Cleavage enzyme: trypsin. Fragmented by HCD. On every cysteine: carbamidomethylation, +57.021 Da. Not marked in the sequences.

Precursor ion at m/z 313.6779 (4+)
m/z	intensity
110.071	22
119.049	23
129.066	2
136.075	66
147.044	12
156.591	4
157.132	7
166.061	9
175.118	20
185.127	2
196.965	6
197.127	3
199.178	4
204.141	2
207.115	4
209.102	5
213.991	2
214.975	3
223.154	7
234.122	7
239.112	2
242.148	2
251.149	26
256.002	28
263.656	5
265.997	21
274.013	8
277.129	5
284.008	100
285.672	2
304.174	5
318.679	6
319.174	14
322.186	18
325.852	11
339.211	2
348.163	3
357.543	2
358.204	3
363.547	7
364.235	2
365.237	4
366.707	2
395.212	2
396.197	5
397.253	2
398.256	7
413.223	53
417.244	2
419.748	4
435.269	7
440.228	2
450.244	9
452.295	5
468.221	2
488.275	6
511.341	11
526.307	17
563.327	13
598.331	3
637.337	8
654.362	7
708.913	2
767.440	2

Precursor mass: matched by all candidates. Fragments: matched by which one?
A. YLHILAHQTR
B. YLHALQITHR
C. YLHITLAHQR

Pick B, YLHALQITHR. b and y ion matches: 5 for A, 13 for B and 6 for C.

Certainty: high
Annotation:
- Imm-H, 110.071
- Imm-Y, 136.075
- y2++, 156.591
- int AL-CO, 157.132
- y1, 175.118
- int AL, 185.127
- y3++, 207.115
- int HA, 209.102
- int LH-CO, 223.154
- b4-H2O++, 234.122
- int TH, 239.112
- int LQ, 242.148
- int LH, 251.149
- y4++, 263.656
- y5-H2O++, 318.679
- y5-NH3++, 319.174
- int LHA, 322.186
- y8+++, 325.852
- y9+++, 363.547
- y3-H2O, 395.212
- b3-H2O, 396.197
- y3, 413.223
- y7++, 419.748
- int LHAL, 435.269
- int HALQ, 450.244
- y8++, 488.275
- y4, 526.307
- b5, 598.331
- y5-NH3, 637.337
- y5, 654.362
- y6, 767.440